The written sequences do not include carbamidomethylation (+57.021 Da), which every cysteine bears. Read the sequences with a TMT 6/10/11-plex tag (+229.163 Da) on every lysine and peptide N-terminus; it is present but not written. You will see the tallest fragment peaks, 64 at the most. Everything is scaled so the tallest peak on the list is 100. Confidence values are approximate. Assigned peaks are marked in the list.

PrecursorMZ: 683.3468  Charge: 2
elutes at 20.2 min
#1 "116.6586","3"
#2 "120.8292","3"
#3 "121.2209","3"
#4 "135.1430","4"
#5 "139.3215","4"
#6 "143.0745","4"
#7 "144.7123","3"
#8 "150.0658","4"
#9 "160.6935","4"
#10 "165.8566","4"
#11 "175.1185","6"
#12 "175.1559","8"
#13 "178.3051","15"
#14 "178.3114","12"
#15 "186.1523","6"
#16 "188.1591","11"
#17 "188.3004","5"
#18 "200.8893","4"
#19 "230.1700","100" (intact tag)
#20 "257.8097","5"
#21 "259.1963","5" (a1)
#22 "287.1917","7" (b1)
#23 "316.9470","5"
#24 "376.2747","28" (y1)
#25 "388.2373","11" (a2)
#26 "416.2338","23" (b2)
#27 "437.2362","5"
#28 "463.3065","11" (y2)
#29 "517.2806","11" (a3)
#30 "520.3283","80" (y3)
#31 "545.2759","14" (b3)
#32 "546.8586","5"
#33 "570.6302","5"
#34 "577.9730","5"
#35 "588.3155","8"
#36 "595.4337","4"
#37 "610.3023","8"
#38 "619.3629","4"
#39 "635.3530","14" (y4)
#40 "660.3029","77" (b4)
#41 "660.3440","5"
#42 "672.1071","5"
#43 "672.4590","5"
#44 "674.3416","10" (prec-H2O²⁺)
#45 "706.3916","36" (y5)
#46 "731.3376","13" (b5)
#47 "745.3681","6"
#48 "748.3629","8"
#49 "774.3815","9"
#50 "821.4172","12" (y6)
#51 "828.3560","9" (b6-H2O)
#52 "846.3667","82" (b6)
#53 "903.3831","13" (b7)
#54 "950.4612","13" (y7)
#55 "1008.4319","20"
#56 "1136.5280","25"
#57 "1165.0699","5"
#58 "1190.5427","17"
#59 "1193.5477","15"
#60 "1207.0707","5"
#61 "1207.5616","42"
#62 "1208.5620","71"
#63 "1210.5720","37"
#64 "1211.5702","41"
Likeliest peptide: GEEDADGSK
Est. probability: 99%
Alternative assignments: nothing close
Chemical formula: C50[13C]8H94N12[15N]2O23
Precursor error: -2.6 ppm
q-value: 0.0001
From protein: Eukaryotic translation initiation factor 4 gamma 1 (Eif4g1, Q6NZJ6)
Location: 752-760
Protein's organism: Mus musculus

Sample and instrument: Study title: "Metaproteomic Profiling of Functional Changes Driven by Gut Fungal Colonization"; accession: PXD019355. Organism of origin: Mus musculus. Gnotobiotic mice were colonized with a bacterial consortium, a fungal consortium, both, or kept germ-free to study how gut fungi change the host proteome. Jejunal tissue was analysed with TMT 6-plex labelling, with several samples mixed in each run. Experimental condition: material: jejunal tissue. Digest: trypsin. Peptides were fragmented with HCD and the spectra were recorded on Orbitrap Fusion Lumos.